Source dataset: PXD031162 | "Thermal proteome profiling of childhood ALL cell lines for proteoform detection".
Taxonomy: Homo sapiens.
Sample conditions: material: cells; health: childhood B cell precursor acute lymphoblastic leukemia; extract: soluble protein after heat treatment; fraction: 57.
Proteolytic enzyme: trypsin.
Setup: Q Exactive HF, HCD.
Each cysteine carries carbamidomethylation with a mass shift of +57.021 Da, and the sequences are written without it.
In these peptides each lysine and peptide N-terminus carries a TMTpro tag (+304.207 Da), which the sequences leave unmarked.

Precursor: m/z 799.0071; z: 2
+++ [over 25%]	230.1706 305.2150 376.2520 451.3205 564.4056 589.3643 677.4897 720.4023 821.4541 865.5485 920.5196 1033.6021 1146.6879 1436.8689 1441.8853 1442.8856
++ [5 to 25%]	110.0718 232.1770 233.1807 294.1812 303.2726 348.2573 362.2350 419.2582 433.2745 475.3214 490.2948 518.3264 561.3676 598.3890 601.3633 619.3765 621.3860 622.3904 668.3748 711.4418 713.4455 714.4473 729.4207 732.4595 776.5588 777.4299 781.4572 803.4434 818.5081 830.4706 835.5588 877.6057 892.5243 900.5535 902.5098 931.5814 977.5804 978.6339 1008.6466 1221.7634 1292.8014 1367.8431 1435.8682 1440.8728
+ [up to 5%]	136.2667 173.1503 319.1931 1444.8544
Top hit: AGGVMTVLIK (near certain, 99%)
Error: +4.2 ppm
Share of listed intensity explained: 53%
Cleavages seen: 9 of 9
Protein match: Heat shock cognate 71 kDa protein (HSPA8, P11142)
Taxon: Homo sapiens
Stretches of unproven order: none
Fragment matches: y1 (451.3205), y3 (677.4897), y2 (564.4056), b4 (589.3643), b7 (920.5196), b8 (1033.6021), b6 (821.4541), b1 (376.2520), intact tag (305.2150), b9 (1146.6879), b5 (720.4023), b7-H2O (902.5098), a4 (561.3676), b3 (490.2948), y4 (776.5588), y5 (877.6057), y6 (1008.6466), b6-H2O (803.4434), a7 (892.5243), b2 (433.2745), a1 (348.2573), y9 (1221.7634)